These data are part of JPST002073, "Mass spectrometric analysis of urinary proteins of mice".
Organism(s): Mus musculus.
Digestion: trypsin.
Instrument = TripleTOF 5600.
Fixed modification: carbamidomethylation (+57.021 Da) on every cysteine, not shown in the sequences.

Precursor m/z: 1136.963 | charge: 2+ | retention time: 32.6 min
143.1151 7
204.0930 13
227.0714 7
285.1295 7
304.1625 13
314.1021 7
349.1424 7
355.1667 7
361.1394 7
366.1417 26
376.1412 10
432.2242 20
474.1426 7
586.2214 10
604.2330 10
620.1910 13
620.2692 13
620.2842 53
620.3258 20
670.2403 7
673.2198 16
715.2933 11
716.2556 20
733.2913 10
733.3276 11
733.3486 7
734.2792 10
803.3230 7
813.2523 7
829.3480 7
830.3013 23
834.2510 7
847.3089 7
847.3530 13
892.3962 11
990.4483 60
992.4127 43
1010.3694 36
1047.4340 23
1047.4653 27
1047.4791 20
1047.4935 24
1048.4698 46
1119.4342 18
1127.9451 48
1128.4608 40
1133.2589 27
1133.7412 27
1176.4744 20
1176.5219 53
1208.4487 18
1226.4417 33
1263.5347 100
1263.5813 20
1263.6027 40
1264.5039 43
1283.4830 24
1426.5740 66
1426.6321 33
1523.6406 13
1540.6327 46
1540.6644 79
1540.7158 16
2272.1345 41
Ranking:
1. EDSCQLNYSEGPCLGMQER (very strong)
Theoretical neutral mass: 2271.9195 Da
Observed mass: 2271.911 Da
Ions assigned: {"y2": 304.1625, "b3-H2O": 314.1021, "y3": 432.2242, "b5": 620.1910, "y5": 620.2842, "b6-NH3": 716.2556, "b6": 733.2913, "b7-NH3": 830.3013, "b7": 847.3089, "y8": 990.4483, "b8": 1010.3694, "y9": 1047.4653, "p-H2O^2": 1127.9451, "p-NH3^2": 1128.4608, "y10": 1176.5219, "b10-H2O": 1208.4487, "b10": 1226.4417, "y11": 1263.5347, "b11": 1283.4830, "y12": 1426.6321, "y13-NH3": 1523.6406, "y13": 1540.6644}